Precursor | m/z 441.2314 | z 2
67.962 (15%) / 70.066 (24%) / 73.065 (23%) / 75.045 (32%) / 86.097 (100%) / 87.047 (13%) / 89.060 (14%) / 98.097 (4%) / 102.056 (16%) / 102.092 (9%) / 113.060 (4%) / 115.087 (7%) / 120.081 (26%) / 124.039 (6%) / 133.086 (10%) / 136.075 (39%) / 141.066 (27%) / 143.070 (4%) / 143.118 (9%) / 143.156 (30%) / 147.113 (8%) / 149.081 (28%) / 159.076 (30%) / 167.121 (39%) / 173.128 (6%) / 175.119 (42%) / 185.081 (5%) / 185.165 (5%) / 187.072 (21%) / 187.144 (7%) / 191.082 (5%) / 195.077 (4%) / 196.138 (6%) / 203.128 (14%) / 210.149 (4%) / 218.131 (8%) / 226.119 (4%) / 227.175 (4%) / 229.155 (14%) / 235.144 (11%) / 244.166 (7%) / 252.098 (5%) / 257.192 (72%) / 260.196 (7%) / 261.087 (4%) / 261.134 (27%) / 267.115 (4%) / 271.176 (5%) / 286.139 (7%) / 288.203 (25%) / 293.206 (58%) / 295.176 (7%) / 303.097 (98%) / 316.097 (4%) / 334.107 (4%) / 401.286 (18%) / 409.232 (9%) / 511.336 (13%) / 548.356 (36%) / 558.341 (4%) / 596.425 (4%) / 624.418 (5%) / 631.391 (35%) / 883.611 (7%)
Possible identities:
1) GEM(ox)FLLR [99%]
Formula: C39H64N10O11S; Calculated mass: 880.4477 Da; Mass error: +0.6 ppm; Backbone bonds with an ion: 5 of 6; Protein match: Large ribosomal subunit protein uL29c (LOC112292477, A0A2K1JDX7); Protein positions: 95-101; Order not fixed by the main ion series: G1-E2
Peak assignments:
67.962 (15%) unknown / 70.066 (24%) unknown / 73.065 (23%) unknown / 75.045 (32%) unknown / 86.097 (100%) L/I immonium / 87.047 (13%) unknown / 89.060 (14%) unknown / 98.097 (4%) unknown / 102.056 (16%) E immonium / 102.092 (9%) unknown / 113.060 (4%) unknown / 115.087 (7%) unknown / 120.081 (26%) F immonium / 124.039 (6%) unknown / 133.086 (10%) unknown / 136.075 (39%) unknown / 141.066 (27%) unknown / 143.070 (4%) unknown / 143.118 (9%) unknown / 143.156 (30%) unknown / 147.113 (8%) unknown / 149.081 (28%) unknown / 159.076 (30%) a2 / 167.121 (39%) unknown / 173.128 (6%) unknown / 175.119 (42%) y1 / 185.081 (5%) unknown / 185.165 (5%) unknown / 187.072 (21%) b2 / 187.144 (7%) unknown / 191.082 (5%) unknown / 195.077 (4%) unknown / 196.138 (6%) unknown / 203.128 (14%) unknown / 210.149 (4%) unknown / 218.131 (8%) unknown / 226.119 (4%) unknown / 227.175 (4%) unknown / 229.155 (14%) unknown / 235.144 (11%) unknown / 244.166 (7%) unknown / 252.098 (5%) unknown / 257.192 (72%) unknown / 260.196 (7%) unknown / 261.087 (4%) unknown / 261.134 (27%) unknown / 267.115 (4%) unknown / 271.176 (5%) y2-NH3 / 286.139 (7%) unknown / 288.203 (25%) y2 / 293.206 (58%) unknown / 295.176 (7%) unknown / 303.097 (98%) unknown / 316.097 (4%) b3-H2O / 334.107 (4%) b3 / 401.286 (18%) y3 / 409.232 (9%) precursor-CH4SO^2 / 511.336 (13%) unknown / 548.356 (36%) y4 / 558.341 (4%) unknown / 596.425 (4%) unknown / 624.418 (5%) unknown / 631.391 (35%) y5-CH4SO / 883.611 (7%) unknown

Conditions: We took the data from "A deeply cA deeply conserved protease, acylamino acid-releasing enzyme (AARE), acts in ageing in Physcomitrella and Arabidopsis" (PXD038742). Conditions of this sample: organism: Physcomitrella patens. Digested with trypsin. The experiment used Q Exactive as its mass spectrometer.